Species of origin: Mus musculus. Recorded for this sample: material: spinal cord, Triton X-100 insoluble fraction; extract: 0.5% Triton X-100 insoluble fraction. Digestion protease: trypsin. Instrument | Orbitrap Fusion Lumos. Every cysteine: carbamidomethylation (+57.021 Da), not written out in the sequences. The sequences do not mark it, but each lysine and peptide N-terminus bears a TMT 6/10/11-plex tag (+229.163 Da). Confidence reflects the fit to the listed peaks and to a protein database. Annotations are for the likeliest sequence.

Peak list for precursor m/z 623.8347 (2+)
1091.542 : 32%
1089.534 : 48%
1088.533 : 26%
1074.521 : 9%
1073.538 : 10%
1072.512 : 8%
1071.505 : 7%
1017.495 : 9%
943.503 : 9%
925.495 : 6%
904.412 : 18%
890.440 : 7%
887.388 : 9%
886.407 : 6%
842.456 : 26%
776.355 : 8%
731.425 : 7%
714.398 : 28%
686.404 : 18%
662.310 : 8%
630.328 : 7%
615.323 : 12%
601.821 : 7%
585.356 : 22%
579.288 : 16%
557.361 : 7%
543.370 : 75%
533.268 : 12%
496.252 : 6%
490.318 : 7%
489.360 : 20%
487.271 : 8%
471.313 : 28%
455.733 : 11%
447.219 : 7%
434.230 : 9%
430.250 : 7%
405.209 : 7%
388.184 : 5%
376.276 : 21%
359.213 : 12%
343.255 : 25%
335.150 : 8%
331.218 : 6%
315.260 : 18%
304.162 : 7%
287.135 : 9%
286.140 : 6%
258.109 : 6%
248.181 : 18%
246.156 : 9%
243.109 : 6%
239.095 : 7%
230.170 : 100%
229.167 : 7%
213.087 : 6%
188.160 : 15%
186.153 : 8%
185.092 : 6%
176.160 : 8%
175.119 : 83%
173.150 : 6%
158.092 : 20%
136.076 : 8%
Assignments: 175.119 -> y1+, 304.162 -> y2+, 405.209 -> y3+, 533.268 -> y4+, 662.310 -> y5+, 776.355 -> y6+, 904.412 -> y7+, 343.255 -> b1+, 471.313 -> b2+, 585.356 -> b3+, 714.398 -> b4+, 842.456 -> b5+, 943.503 -> b6+, 158.092 -> y1-NH3+, 287.135 -> y2-NH3+, 388.184 -> y3-NH3+, 886.407 -> y7-H2O+, 887.388 -> y7-NH3+, 925.495 -> b6-H2O+, 315.260 -> a1+, 557.361 -> a3+, 686.404 -> a4+, 615.323 -> p-NH3++, 230.170 -> intact tag
Peptide candidates:
- LQNEQTER (firm, 99%)
Mods: only the fixed ones | Theoretical neutral mass: 1245.6516 Da